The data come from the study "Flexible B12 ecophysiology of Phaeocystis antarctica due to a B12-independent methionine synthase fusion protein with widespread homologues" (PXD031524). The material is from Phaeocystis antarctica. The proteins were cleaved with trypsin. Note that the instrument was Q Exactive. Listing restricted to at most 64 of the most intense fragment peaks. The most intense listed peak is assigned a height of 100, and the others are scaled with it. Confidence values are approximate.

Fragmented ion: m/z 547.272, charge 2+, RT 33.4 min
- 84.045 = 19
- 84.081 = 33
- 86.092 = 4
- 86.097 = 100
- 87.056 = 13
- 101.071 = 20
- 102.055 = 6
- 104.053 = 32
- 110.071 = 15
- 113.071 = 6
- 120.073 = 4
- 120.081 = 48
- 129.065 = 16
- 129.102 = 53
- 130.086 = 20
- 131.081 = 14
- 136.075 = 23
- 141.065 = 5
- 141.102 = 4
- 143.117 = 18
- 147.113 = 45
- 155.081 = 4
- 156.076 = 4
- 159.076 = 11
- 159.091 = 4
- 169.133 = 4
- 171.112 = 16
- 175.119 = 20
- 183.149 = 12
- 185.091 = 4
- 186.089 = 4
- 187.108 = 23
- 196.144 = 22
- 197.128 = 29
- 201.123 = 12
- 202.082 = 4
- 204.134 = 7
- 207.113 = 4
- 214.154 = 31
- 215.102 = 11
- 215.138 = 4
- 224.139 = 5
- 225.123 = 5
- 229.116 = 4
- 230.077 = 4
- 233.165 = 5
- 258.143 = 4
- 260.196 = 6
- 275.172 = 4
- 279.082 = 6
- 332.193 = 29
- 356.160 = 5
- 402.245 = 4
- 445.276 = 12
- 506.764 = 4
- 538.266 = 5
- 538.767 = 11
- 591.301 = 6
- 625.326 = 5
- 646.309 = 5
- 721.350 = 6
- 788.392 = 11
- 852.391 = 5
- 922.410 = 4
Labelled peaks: 147.113 [y1]; 275.172 [y2]; 332.193 [y3]; 445.276 [y4]; 721.350 [y6]; 852.391 [y7]; 129.102 [y1-H2O]; 130.086 [y1-NH3]; 258.143 [y2-NH3]; 788.392 [y7-CH4SO]; 224.139 [b2-H2O]; 225.123 [b2-NH3]; 356.160 [b3-NH3]; 101.071 [a1]; 214.154 [a2]; 538.266 [prec-H2O 2+]; 538.767 [prec-NH3 2+]; 84.045 [immonium E-H2O]; 84.081 [immonium K-NH3]; 86.097 [immonium L/I]; 102.055 [immonium E]; 104.053 [immonium M]
Peptide: QIMM(ox)EIGQK, probability 99%
Modifications: oxidation on M4
Formula: C45H80N12O15S2
Cleavages seen: 6 of 8
Protein match: Chaperone protein DnaK (dnaK, G9FI63)
Residues: 587-595
Neutral mass: 1092.529 Da
Order taken from the database: Q1-I2, M4-E5